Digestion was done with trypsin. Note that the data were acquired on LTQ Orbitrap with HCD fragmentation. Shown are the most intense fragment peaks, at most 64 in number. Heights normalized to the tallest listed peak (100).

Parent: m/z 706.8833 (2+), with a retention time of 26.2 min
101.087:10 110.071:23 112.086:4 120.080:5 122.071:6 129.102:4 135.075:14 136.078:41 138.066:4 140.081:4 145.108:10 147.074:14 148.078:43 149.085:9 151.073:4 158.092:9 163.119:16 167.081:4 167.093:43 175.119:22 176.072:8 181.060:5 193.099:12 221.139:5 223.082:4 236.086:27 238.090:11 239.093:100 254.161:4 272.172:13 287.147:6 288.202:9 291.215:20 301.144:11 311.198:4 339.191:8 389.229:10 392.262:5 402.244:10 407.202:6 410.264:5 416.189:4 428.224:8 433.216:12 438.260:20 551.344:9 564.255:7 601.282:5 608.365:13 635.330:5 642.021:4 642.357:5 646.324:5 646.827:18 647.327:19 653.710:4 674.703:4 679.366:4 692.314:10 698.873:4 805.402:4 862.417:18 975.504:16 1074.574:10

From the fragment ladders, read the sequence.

With a charge of 2+, the precursor at m/z 706.8833 amounts to 1411.752 Da as a neutral molecule.

Beginning at water plus a proton (19.018), read the y ions from the C-terminus:
y1 175.119: +156.101 = R
y(n) 433.216: +258.097 = maybe E + E
y(n) 564.255: +131.039 = M
y(n) 692.314: +128.059 = Q
y(n) 805.402: +113.088 = L/I
y(n) 862.417: +57.015 = G
y(n) 975.504: +113.087 = L/I
y(n) 1074.574: +99.070 = V
Beyond the last y ion, up to the whole peptide (MH+): 338.19 = H(+57.02) with the terminal +144.10

b ions read from the N-terminal end; the starting point is a proton (1.007):
b1 339.191: +338.184 = H(+57.02) with the terminal +144.10
b2 438.260: +99.069 = V
b3 551.344: +113.084 = L/I
b4 608.365: +57.021 = G

Combined: [+144.1021]-H[+57.0215]VLGLQM<gap 258.097>R. These steps give only the mass of each gap. Any L could be I.

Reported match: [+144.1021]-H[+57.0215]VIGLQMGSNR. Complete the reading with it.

258.097: GSN, 258.096 by calculation
Peptide mass: 1411.748 Da (calculated).

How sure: fairly high, 90%
Annotated peaks:
y1: 175.119
y4: 433.216
y5: 564.255
y6: 692.314
y7: 805.402
y8: 862.417
y9: 975.504
y10: 1074.574
b1: 339.191
b2: 438.260
b3: 551.344
b4: 608.365
y1-NH3: 158.092
y4-NH3: 416.189
a1: 311.198
a2: 410.264
H immonium: 110.071
R-NH3 immonium: 112.086
tag ion: 145.108